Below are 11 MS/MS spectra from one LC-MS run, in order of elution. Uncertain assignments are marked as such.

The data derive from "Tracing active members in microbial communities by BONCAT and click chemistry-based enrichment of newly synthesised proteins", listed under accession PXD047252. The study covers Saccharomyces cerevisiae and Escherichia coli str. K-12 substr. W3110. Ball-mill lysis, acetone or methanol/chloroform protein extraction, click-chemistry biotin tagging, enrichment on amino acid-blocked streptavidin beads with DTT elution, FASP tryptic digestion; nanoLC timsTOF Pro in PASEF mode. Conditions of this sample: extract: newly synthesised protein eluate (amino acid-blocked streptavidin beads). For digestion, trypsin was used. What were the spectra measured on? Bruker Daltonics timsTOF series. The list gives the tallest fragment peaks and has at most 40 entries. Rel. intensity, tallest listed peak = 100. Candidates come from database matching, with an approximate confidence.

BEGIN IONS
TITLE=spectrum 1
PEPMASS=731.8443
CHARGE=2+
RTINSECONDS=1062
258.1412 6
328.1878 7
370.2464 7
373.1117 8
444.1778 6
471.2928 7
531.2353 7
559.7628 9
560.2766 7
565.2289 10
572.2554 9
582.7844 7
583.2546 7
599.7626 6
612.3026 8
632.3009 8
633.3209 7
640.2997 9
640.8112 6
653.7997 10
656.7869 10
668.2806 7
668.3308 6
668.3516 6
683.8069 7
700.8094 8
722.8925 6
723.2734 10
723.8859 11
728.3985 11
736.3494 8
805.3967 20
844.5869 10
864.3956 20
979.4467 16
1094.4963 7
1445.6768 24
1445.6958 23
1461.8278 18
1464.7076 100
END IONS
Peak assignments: y6 = 805.3967, y8 = 979.4467, b7-H2O = 640.2997, y10²⁺ = 583.2546, y5 = 668.3308
Sequences that fit:
#1 PSLGESSHHVC[+57.0215]PR: strong
Calculated monoisotopic mass: 1461.6783 Da
Mass error: -2.9 ppm
Matched intensity: 12%
Source protein: Ribonuclease E (rne, P21513)
Protein positions: 394-406

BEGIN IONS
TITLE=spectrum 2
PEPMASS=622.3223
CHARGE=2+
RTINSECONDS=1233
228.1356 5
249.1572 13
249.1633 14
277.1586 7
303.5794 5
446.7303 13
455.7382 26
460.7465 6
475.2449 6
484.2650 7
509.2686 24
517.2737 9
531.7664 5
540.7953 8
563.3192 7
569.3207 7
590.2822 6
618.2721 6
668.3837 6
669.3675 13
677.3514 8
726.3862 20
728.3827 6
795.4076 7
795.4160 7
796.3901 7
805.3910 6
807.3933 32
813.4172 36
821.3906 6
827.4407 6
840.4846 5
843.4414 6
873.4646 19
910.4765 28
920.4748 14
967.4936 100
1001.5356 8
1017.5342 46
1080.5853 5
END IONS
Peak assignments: y10 = 967.4936, y8 = 813.4172, y9 = 910.4765, y9²⁺ = 455.7382, y7 = 726.3862, y9-H2O²⁺ = 446.7303, y6 = 669.3675, a2 = 249.1572, y11²⁺ = 540.7953, y8-H2O = 795.4076, y8-NH3 = 796.3901, b2 = 277.1586, y10-H2O²⁺ = 475.2449, y11 = 1080.5853
Sequences that fit:
#1 YLGPSGSQIGHK: very strong
Calculated monoisotopic mass: 1242.6357 Da
Mass error: -4.5 ppm
Matched intensity: 51%
Source protein: Ornithine carbamoyltransferase (argI, Q8XCB8)
Protein positions: 76-87

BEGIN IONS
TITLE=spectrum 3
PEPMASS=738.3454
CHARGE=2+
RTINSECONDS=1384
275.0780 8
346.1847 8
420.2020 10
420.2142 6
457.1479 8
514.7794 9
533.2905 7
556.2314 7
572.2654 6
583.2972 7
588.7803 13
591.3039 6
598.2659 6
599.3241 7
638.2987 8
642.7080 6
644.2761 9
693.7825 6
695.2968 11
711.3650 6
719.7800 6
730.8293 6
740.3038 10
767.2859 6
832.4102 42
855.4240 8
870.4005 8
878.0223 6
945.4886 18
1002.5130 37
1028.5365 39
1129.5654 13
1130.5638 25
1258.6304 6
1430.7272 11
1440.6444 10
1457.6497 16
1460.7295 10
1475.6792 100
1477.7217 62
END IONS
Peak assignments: prec = 1475.6792, y7 = 832.4102, y9 = 1002.5130, y10 = 1130.5638, y8 = 945.4886, b8-H2O = 740.3038, y3 = 420.2020, b7 = 644.2761, b3 = 275.0780, b5-NH3 = 457.1479, y4 = 533.2905, y12 = 1258.6304
Sequences that fit:
#1 GC[+57.0215]GAQGLNQGLNMR: very strong
Calculated monoisotopic mass: 1474.6769 Da
Mass error: -0.5 ppm
Matched intensity: 47%
Source protein: Ketol-acid reductoisomerase (NADP(+)) (ilvC, P58256)
Protein positions: 44-57

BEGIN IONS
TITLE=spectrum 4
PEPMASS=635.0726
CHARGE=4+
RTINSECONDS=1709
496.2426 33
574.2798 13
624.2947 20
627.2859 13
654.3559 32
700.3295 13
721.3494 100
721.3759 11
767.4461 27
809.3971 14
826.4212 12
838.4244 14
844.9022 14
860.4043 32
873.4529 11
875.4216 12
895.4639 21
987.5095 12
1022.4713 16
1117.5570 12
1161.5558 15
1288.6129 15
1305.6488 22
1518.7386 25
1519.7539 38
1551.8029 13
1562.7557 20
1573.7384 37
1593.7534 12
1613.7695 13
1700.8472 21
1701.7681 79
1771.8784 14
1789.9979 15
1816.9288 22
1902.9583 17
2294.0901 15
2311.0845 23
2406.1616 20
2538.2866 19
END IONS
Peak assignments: y6 = 721.3494, y4 = 496.2426, y20 = 2311.0845, b16 = 1816.9288, y5 = 624.2947, y21-H2O = 2406.1616, y9 = 1022.4713, y20-NH3 = 2294.0901, y8-H2O = 875.4216, b15²⁺ = 873.4529
Sequences that fit:
#1 LLTWREETGKT[-18.0106]AFETAPQYEGK: very weak
#2 LLT[-18.0106]WREETGKTAFETAPQYEGK: very weak
#3 LLTWREET[-18.0106]GKTAFETAPQYEGK: very weak
#4 LLTWREETGKTAFET[-18.0106]APQYEGK: very weak

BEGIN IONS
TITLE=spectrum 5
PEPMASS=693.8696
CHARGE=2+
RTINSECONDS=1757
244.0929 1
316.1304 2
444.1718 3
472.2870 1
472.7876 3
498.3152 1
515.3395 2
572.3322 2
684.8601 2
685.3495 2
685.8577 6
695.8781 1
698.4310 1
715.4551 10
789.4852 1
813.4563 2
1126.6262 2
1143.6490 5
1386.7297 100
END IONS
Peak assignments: prec = 1386.7297, y6 = 715.4551, y10 = 1143.6490, b4 = 444.1718, prec-NH3²⁺ = 685.3495, y10²⁺ = 572.3322, y7-NH3 = 813.4563, y10-NH3 = 1126.6262, prec-H2O²⁺ = 684.8601, y4 = 515.3395, y4-NH3 = 498.3152, y8²⁺ = 472.2870, y6-NH3 = 698.4310, b2 = 244.0929
Sequences that fit:
#1 NEAELDSILARR: strong
Calculated monoisotopic mass: 1385.7263 Da
Mass error: -1.2 ppm
Matched intensity: 91%
Source protein: Uronate isomerase (uxaC, Q8XAI7)
Protein positions: 250-261

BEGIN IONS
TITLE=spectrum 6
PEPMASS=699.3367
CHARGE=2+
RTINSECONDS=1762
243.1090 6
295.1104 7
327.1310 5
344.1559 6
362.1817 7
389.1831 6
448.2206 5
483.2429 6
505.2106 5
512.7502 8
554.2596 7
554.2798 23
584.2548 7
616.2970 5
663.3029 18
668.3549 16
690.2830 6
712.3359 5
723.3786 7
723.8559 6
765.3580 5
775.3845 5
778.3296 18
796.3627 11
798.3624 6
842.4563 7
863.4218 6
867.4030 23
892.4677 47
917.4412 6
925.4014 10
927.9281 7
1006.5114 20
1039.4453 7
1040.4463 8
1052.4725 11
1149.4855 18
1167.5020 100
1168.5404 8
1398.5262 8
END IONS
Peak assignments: b11 = 1167.5020, b8 = 867.4030, b11-H2O = 1149.4855, b7 = 796.3627, b10 = 1052.4725, int FDKY = 554.2596, b11²⁺ = 584.2548, b3 = 243.1090, b5 = 505.2106
Sequences that fit:
#1 GANFDKYAGQDIV: very strong
Calculated monoisotopic mass: 1396.6623 Da
Mass error: -2.5 ppm
Matched intensity: 38%
Source protein: Glyceraldehyde-3-phosphate dehydrogenase A (gapA, P0A9B4)
Protein positions: 133-145

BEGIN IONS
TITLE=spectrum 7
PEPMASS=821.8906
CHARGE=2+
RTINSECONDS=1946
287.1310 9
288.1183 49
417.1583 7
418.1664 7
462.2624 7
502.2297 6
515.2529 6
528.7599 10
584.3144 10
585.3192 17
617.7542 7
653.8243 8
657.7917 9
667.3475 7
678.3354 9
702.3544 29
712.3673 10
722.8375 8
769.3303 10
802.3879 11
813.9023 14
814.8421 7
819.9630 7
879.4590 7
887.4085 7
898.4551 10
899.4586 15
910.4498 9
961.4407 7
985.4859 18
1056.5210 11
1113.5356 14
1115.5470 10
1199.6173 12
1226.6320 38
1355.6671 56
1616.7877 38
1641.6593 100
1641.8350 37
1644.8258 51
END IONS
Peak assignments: b12 = 1355.6671, y3 = 288.1183, b11 = 1226.6320, b8 = 985.4859, b10 = 1113.5356, b9 = 1056.5210, b6 = 712.3673, b9²⁺ = 528.7599, b7 = 898.4551, b5 = 584.3144, b12²⁺ = 678.3354, y4 = 417.1583
Sequences that fit:
#1 RADQIQWSAGIEPGD: very strong
Calculated monoisotopic mass: 1641.7747 Da
Mass error: -4.9 ppm
Matched intensity: 34%
Source protein: Isocitrate lyase (aceA, P0A9G6)
Protein positions: 130-144

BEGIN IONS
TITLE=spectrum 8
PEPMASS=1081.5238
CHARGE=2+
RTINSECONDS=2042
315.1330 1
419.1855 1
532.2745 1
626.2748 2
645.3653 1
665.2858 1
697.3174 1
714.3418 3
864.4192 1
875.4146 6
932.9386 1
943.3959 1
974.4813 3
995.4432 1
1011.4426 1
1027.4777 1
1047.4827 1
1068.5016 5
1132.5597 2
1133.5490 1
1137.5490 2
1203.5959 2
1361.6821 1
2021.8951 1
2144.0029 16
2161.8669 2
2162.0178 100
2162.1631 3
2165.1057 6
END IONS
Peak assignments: b7 = 714.3418, y10 = 1132.5597, y11 = 1203.5959, b6-NH3 = 626.2748, b7-NH3 = 697.3174, y4 = 532.2745, y3 = 419.1855, y5 = 645.3653, b3 = 315.1330, y13 = 1361.6821
Sequences that fit:
#1 QGETQVASGTAPFGGEIIDER: strong
Calculated monoisotopic mass: 2161.0287 Da
Mass error: +2.0 ppm
Matched intensity: 9%
Source protein: Beta-galactosidase (lacZ, Q8X685)
Protein positions: 263-283

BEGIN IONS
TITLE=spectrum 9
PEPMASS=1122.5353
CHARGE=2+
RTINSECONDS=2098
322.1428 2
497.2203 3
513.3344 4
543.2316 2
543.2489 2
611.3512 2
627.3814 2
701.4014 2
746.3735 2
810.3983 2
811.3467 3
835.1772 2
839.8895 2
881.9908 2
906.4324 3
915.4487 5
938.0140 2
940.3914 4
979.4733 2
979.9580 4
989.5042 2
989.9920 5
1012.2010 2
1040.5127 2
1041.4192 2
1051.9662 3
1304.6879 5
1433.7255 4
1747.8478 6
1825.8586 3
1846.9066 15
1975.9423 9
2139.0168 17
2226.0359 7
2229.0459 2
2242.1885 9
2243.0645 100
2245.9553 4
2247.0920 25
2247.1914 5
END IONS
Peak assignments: b20 = 2139.0168, b18 = 1846.9066, b19 = 1975.9423, b17 = 1747.8478, b18-NH3²⁺ = 915.4487, b13 = 1304.6879, b19-NH3²⁺ = 979.9580, b14 = 1433.7255, y8 = 940.3914, b5 = 513.3344, y4 = 497.2203, y7 = 811.3467, b19-H2O²⁺ = 979.4733, b16²⁺ = 810.3983, b6 = 627.3814
Sequences that fit:
#1 KATIVNAGSSDFLEGEQVEYS: strong
Calculated monoisotopic mass: 2243.0594 Da
Mass error: -1.5 ppm
Matched intensity: 31%
Source protein: DNA-directed RNA polymerase subunit beta' (rpoC, P0A8T8)
Protein positions: 1263-1283

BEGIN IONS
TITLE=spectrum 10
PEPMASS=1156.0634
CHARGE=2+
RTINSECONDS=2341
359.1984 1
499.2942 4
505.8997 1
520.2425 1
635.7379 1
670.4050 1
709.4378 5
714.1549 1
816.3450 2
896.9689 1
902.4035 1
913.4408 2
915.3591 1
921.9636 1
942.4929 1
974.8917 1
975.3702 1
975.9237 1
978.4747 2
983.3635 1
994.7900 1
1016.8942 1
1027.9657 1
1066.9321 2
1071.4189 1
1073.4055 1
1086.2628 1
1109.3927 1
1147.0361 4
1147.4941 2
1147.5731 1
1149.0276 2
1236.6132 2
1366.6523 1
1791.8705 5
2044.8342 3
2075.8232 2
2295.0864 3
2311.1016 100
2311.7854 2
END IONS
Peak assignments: prec = 2311.1016, y16 = 1791.8705, y6 = 709.4378, y4 = 499.2942, prec-H2O²⁺ = 1147.0361, y11 = 1236.6132, b7-NH3 = 816.3450, b4 = 520.2425
Sequences that fit:
#1 QDLYPESLEGDEPEPLPQVR: weak

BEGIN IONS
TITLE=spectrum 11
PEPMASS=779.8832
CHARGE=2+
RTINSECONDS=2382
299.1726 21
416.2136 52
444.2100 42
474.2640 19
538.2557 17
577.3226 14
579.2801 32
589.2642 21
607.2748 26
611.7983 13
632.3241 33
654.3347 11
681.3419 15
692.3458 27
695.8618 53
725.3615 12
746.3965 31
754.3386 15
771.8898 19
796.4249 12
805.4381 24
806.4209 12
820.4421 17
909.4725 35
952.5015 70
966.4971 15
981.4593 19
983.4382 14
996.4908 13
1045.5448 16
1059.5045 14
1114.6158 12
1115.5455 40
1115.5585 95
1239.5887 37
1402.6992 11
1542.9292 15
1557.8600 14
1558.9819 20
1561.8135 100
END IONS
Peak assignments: y9 = 1115.5585, y8 = 952.5015, a5 = 416.2136, b5 = 444.2100, b11 = 1239.5887, a6 = 579.2801, y6 = 692.3458, b6 = 607.2748, y7 = 805.4381, b6-H2O = 589.2642, b7 = 754.3386, y5 = 577.3226
Sequences that fit:
#1 SGEGLYFIDKELST: strong
Calculated monoisotopic mass: 1557.7563 Da
Mass error: -2.8 ppm
Matched intensity: 42%
Source protein: Bacterial non-heme ferritin (ftnA, P0A9A0)
Protein positions: 147-160